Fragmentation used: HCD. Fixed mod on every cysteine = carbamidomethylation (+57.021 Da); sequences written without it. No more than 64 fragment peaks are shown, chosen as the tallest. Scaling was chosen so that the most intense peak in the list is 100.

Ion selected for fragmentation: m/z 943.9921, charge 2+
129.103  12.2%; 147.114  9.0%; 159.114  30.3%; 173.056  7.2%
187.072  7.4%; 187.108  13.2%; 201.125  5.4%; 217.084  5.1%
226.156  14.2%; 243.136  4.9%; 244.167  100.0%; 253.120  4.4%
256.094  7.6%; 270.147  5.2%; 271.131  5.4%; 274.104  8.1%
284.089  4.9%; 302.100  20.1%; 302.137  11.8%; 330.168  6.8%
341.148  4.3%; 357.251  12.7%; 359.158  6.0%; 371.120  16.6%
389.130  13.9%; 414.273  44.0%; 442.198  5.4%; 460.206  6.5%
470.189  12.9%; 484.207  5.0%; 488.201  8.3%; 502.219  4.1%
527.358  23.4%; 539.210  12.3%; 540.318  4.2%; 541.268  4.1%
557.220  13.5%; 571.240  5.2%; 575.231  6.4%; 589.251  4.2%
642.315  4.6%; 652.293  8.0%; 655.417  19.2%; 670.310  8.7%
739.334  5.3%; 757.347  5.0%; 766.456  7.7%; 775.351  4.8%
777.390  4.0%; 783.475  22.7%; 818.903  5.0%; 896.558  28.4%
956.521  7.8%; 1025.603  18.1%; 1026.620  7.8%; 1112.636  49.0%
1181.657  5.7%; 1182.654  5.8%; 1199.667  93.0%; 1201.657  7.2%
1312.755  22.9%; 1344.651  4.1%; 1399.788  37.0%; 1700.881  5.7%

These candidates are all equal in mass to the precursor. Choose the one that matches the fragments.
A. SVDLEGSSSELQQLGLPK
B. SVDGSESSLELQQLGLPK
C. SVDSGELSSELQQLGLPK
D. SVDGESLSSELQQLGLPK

Final answer: D, SVDGESLSSELQQLGLPK.

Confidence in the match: firm
Assigned peaks: 147.114 = y1; 244.167 = y2; 357.251 = y3; 414.273 = y4; 527.358 = y5; 655.417 = y6; 783.475 = y7; 896.558 = y8; 1025.603 = y9; 1112.636 = y10; 1199.667 = y11; 1312.755 = y12; 1399.788 = y13; 1700.881 = y16; 187.108 = b2; 302.137 = b3; 359.158 = b4; 488.201 = b5; 575.231 = b6; 775.351 = b8; 129.103 = y1-H2O; 226.156 = y2-H2O; 766.456 = y7-NH3; 1181.657 = y11-H2O; 341.148 = b4-H2O; 470.189 = b5-H2O; 557.220 = b6-H2O; 670.310 = b7-H2O; 757.347 = b8-H2O; 159.114 = a2; 460.206 = a5; 173.056 = internal DG; 187.072 = internal GE; 201.125 = internal SL; 217.084 = internal ES; 243.136 = internal EL; 256.094 = internal GES-H2O; 274.104 = internal GES; 284.089 = internal DGE-H2O; 302.100 = internal DGE; 330.168 = internal ESL; 389.130 = internal DGES; 1182.654 = y11-H2O isotope